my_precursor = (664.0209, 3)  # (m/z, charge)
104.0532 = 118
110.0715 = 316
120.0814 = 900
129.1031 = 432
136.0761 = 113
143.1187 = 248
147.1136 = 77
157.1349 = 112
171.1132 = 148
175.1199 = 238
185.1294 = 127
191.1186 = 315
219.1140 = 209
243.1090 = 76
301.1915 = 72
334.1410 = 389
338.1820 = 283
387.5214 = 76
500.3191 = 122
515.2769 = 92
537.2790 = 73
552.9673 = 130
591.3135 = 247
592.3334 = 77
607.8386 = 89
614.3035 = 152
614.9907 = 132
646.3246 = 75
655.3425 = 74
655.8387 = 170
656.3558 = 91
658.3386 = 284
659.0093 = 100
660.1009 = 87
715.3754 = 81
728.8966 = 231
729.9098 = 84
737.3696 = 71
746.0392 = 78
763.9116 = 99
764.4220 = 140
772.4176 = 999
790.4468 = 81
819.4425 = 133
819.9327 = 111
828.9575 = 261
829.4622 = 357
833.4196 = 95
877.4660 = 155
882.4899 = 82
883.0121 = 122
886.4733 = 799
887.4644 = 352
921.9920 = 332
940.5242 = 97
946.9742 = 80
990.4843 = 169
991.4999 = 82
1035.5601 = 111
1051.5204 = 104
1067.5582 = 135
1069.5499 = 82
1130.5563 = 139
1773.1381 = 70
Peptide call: FADISELKEQLAQDARR, high, 99%
PTMs: none
Error: +6.5 ppm
Matched intensity: 55%
Cleavages seen: 8 of 16
From protein: Riboflavin biosynthesis protein (DEACI_0963, A0A8S0WQC4)
Organism: Acididesulfobacillus acetoxydans
Assignments:
120.08	immonium F
157.13	LA-CO internal
175.12	y1+
185.13	LA internal
191.12	a2+
219.11	b2+
334.14	b3+
591.31	y15+++
607.84	y10++
658.34	prec-NH3+++
728.90	y12++
763.91	y13-NH3++
772.42	y13++
828.96	y14++
829.46	y7+
877.47	y15-H2O++
886.47	y15++
887.46	b8-NH3+
921.99	y16++
1069.55	y9-NH3+

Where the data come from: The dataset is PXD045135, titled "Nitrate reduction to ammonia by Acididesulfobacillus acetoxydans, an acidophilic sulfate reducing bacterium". Sample from Acididesulfobacillus acetoxydans. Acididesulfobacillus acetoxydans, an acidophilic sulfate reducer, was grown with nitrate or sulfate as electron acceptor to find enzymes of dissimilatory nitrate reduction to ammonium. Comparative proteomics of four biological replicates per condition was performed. The sample: strain: DSM 29876; material: cells; medium: anoxic basal medium with glycerol and yeast extract; time: mid-exponential phase; treatment: sulfate as electron acceptor (20 mM sulfate). Proteolysis: trypsin. The mass spectrometer used was Orbitrap Exploris 480, with HCD as the fragmentation method.